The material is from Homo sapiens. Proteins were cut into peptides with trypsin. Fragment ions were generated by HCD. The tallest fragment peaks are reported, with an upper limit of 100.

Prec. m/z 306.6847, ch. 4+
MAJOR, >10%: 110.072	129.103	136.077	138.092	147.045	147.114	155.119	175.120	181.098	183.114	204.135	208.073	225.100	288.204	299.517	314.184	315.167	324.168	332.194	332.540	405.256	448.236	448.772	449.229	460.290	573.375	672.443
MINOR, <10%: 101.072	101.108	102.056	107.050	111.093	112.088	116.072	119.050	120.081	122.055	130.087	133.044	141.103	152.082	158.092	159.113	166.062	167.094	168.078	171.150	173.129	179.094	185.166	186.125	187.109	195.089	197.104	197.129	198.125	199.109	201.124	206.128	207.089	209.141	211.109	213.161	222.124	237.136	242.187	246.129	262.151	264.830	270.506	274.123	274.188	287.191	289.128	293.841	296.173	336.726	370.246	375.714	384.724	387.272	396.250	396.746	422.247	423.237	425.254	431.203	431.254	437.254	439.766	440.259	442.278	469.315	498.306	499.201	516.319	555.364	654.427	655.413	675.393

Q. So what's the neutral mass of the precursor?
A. Multiplying (m/z − 1.00728) by 4 gives a neutral mass of 1222.710 Da.

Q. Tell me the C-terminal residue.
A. K = lysine.

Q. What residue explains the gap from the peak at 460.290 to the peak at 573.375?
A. Between the peaks lies a gap of 113.085, matching leucine or isoleucine (L/I), for which the residue mass is 113.084.

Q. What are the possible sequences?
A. EVVSHVIKQGK
Conf.: 99%

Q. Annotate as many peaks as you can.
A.
- imm. Q, 101.07
- imm. K, 101.11
- a1, 102.06
- imm. H, 110.07
- y1-H2O, 129.10
- y1-NH3, 130.09
- y1, 147.11
- y2-H2O, 186.13
- y2-NH3, 187.11
- a2, 201.12
- y2, 204.14
- b2-H2O, 211.11
- y7³⁺, 270.51
- y5²⁺, 287.19
- y8³⁺, 299.52
- y3-H2O, 314.18
- y3-NH3, 315.17
- int. VSH, 324.17
- y3, 332.19
- y9³⁺, 332.54
- y6²⁺, 336.73
- int. IKQ, 370.25
- y7-NH3²⁺, 396.75
- y7²⁺, 405.26
- int. VVSH, 423.24
- int. SHVI, 437.25
- y8-H2O²⁺, 439.77
- y8-NH3²⁺, 440.26
- y4-H2O, 442.28
- y8²⁺, 448.77
- y4, 460.29
- int. VIKQ, 469.32
- y9²⁺, 498.31
- y5, 573.38
- y6-NH3, 655.41
- y6, 672.44

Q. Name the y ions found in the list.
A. y1, y2, y3, y4, y5, y6, y7, y8 and y9.

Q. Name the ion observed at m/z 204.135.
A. That's y2 at m/z 204.135, in other words the last 2 residues (GK), charge 1+.

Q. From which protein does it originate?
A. 4-hydroxyphenylpyruvate dioxygenase (HPD, P32754), residues 56 to 66.